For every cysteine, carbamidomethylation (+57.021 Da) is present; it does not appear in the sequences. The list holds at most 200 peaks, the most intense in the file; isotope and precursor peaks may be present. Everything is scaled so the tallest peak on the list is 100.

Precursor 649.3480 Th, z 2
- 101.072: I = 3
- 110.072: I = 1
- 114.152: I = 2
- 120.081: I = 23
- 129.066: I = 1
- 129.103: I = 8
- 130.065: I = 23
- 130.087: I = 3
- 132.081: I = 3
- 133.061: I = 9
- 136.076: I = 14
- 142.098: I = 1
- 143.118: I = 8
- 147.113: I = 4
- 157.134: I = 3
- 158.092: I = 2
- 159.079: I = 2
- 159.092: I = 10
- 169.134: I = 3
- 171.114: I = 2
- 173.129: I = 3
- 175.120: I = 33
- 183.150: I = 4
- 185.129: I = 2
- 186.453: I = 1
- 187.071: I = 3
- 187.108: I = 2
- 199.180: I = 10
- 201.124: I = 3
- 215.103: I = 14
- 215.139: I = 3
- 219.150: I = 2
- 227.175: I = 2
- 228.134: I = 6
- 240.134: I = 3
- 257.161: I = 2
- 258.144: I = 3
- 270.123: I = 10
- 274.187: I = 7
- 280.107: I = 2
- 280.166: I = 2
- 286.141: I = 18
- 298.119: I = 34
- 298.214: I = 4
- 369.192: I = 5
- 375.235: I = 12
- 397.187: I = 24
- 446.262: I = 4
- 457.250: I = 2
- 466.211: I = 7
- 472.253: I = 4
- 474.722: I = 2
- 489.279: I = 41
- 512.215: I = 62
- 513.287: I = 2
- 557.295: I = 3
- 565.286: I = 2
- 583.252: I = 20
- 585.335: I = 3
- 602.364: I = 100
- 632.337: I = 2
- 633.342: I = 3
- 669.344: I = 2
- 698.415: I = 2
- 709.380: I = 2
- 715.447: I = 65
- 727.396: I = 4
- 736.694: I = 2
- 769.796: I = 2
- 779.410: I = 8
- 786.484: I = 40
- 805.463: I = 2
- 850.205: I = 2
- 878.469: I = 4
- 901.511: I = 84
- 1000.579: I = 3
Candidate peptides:
1. (-17.03)-QWVDALLNTVR (0.99)
Precursor mass error: -0.9 ppm; Explained intensity: 78%; Backbone bonds with an ion: 9 of 10; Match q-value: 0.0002; Source protein: PH domain-containing protein (Tb11.01.4480, Q382R7); Residues: 489-499; Species: Trypanosoma brucei
Interpreted peaks:
  175.120 y1
  274.187 y2
  375.235 y3
  489.279 y4
  602.364 y5
  715.447 y6
  786.484 y7
  901.511 y8
  1000.579 y9
  298.119 b2
  397.187 b3
  512.215 b4
  583.252 b5
  158.092 y1-NH3
  257.161 y2-NH3
  472.253 y4-NH3
  585.335 y5-NH3
  698.415 y6-NH3
  280.107 b2-H2O
  270.123 a2
  369.192 a3
  157.134 internal AL-CO
  173.129 internal TV-CO
  185.129 internal AL
  187.071 internal DA
  187.108 internal VD-CO
  199.180 internal LL-CO
  201.124 internal TV
  215.103 internal VD
  227.175 internal LL
  228.134 internal LN
  286.141 internal VDA
  298.214 internal ALL
  101.072 imm Q
  159.092 imm W

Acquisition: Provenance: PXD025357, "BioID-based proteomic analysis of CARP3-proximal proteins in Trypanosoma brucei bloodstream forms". The sample was taken from Trypanosoma brucei. Conditions of this sample: material: cells; time: bloodstream form. For digestion, trypsin was used. Mass spectrometer used: Q Exactive. Fragment m/z values are singly charged equivalents where a charge could be assigned, and as recorded otherwise.